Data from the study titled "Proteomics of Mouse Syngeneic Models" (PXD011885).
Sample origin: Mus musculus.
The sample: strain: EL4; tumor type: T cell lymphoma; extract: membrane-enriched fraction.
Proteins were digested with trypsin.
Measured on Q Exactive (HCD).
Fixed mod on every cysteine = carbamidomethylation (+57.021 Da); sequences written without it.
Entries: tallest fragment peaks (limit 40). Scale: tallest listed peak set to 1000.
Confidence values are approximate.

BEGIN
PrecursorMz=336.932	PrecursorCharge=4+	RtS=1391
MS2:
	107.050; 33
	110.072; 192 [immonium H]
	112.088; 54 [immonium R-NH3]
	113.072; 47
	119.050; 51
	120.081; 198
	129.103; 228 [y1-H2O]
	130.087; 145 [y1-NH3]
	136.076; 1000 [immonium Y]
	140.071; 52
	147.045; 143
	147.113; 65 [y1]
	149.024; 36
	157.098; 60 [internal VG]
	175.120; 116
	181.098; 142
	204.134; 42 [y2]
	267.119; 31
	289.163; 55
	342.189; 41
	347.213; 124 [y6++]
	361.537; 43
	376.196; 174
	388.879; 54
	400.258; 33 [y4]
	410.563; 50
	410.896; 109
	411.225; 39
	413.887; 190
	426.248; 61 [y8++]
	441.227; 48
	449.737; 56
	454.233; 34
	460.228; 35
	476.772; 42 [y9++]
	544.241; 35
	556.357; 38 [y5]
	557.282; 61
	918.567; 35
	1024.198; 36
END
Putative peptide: YQTTGTHRPVGK (99%)
Modifications: none | Formula: C58H93N19O18 | Share of listed intensity explained: 52% | Backbone bonds with an ion: 7 of 11 | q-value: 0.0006 | Source protein: RAS protein activator like-3 (Rasal3, Q8C2K5) | Precursor neutral mass: 1343.699 Da | Stretches of unproven order: Y1-T3, G5-T6, P9-V10